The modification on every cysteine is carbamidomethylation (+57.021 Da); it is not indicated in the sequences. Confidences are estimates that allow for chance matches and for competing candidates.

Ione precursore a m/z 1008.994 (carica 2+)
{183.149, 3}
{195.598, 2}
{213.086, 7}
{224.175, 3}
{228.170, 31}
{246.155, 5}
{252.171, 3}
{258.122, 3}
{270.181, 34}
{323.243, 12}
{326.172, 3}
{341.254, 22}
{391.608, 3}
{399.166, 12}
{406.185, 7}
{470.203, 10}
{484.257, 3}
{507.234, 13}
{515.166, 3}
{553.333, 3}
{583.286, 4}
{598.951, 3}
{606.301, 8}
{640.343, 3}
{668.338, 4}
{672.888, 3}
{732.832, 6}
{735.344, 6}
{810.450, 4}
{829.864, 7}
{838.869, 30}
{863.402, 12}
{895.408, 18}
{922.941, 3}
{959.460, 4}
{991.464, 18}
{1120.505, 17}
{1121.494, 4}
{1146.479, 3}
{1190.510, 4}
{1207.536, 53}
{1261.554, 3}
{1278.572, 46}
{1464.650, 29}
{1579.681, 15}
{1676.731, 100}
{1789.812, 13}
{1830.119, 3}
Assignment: VKLPDWASEQQEVTCAR (99%)
Modifications: only the fixed ones
Elemental formula: C86H137N25O29S
Theoretical neutral mass: 2015.9735 Da
Intensity explained: 86%
Bond coverage: 15 of 16
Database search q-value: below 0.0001
Source protein: Dolichyl-phosphate-mannose--protein mannosyltransferase (CTHT_0011540, G0S0X1)
Residues: 509-525
Observed mass: 2015.973 Da
Residues the ladder does not order: A16-R17
Labelled peaks:
mz,ion
246.16,y2
406.19,y3
507.23,y4
606.30,y5
735.34,y6
863.40,y7
991.46,y8
1120.51,y9
1207.54,y10
1278.57,y11
1464.65,y12
732.83,y12(2+)
1579.68,y13
1676.73,y14
838.87,y14(2+)
1789.81,y15
895.41,y15(2+)
959.46,y16(2+)
228.17,b2
341.25,b3
553.33,b5
810.45,b7
1190.51,y10-NH3
1261.55,y11-NH3
829.86,y14-H2O(2+)
323.24,b3-H2O
213.09,int(PD)
258.12,int(WA)
326.17,int(LPD)
399.17,int(PDW)
470.20,int(PDWA)

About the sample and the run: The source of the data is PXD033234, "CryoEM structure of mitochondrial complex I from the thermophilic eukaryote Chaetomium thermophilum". The sample under study is from Thermochaetoides thermophila. Mitochondrial complex I was purified from the thermophilic fungus Chaetomium thermophilum for a cryo-EM structure study. A single proteomic run checks the protein composition of the purified complex. Protease used: trypsin. Fragment spectra were generated by HCD and measured on Orbitrap Fusion Lumos.